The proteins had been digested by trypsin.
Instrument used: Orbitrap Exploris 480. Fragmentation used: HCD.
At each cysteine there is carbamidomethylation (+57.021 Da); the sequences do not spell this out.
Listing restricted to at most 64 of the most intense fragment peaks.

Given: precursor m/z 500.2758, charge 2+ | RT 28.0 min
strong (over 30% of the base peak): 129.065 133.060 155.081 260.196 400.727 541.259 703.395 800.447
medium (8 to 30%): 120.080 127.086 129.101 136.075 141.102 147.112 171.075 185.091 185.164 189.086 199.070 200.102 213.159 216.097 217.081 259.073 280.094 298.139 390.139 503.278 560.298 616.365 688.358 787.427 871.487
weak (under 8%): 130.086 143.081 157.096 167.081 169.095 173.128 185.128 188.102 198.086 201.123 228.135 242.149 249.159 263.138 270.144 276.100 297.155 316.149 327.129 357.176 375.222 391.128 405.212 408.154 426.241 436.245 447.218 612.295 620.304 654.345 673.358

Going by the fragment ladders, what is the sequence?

Given a precursor m/z of 500.2758 and a charge of 2+, the neutral mass equals 998.537 Da.

y-ion ladder, read starting at the C-terminus, from H2O plus a proton (19.018):
y1 147.112: +128.094 = K
y2 260.196: +113.084 = L/I
y3 375.222: +115.026 = D
y4 503.278: +128.056 = Q
y5 616.365: +113.087 = L/I
y6 703.395: +87.030 = S
y7 800.447: +97.052 = P
y8 871.487: +71.040 = A
MH+ exceeds the last y ion by 128.06, corresponding to possibly Q, or A + G (order not shown)

Stepping through the b ions from the N-terminus, beginning from a proton (1.007):
b? 129.065: +128.058 = possibly Q, or A + G (order not shown)
b? 200.102: +71.037 = A
b? 297.155: +97.053 = P

From these steps alone: {128.058}APSLQDLK. L stands for leucine or isoleucine, which have the same mass.

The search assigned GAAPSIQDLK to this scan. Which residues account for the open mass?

- GA: calculated 128.059, observed 128.058
Whole peptide: calculated 998.540 Da, measured 998.537.

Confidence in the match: 0.99
Explained peaks:
147.112: y1
260.196: y2
375.222: y3
503.278: y4
616.365: y5
703.395: y6
800.447: y7
400.727: y7++
871.487: y8
436.245: y8++
129.065: b2
200.102: b3
297.155: b4
129.101: y1-H2O
130.086: y1-NH3
141.102: internal-AP-CO
143.081: internal-AA
157.096: internal-PS-CO
167.081: internal-PS-H2O
169.095: internal-AP
173.128: internal-SI-CO
185.091: internal-PS
201.123: internal-SI
242.149: internal-IQ
357.176: internal-IQD
541.259: internal-PSIQD
654.345: internal-PSIQDL